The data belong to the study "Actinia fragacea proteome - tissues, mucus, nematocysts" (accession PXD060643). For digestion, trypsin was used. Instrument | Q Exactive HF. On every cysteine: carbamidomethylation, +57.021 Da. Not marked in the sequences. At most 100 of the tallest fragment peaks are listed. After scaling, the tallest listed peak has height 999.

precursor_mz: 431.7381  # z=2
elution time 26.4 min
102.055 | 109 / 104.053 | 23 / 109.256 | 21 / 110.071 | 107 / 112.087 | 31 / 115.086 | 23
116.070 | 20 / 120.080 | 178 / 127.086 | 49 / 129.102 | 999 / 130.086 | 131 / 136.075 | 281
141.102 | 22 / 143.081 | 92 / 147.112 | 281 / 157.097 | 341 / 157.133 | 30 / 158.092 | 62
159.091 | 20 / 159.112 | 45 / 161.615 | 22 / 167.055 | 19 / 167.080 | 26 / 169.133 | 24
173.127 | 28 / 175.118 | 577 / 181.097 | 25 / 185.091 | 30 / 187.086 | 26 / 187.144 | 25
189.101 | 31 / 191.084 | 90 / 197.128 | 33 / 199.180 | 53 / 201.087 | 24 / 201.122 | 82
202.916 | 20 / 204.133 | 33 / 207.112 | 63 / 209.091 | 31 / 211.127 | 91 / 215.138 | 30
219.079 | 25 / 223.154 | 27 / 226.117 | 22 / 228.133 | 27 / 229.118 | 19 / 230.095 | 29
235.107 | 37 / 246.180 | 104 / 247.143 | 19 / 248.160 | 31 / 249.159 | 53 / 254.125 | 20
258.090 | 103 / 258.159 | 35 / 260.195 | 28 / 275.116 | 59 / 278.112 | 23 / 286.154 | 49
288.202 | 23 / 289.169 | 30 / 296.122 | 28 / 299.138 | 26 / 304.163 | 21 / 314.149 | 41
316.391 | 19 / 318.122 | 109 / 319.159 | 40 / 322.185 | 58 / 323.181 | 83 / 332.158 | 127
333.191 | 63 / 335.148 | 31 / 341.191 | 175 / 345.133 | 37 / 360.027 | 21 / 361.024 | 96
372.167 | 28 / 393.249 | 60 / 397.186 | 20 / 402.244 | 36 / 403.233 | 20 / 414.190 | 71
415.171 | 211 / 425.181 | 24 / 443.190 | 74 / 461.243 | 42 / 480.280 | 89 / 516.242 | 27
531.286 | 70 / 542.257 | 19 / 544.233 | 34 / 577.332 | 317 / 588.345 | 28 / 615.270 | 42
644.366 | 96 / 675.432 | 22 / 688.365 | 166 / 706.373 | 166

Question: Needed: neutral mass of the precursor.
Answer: 861.462 Da, obtained as 2 × (m/z − 1.00728).

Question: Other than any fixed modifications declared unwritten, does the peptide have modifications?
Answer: No, there is none to report.

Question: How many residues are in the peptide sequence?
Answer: Residue count: 8.

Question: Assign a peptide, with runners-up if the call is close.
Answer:
1) GVEPSFVK, 99%

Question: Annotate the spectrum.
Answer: 129.102 a2; 157.097 b2; 577.332 y5; 147.112 y1; 120.080 imm F; 688.365 y6-H2O; 706.373 y6; 130.086 y1-NH3; 332.158 internal-PSF; 102.055 imm E; 246.180 y2; 480.280 y4; 393.249 y3; 314.149 internal-PSF-H2O; 289.169 y5++

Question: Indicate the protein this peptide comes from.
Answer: Titin-like isoform X3 (LOC116288075, A0A6P8HDK5, Actinia tenebrosa), residues 12295 to 12302.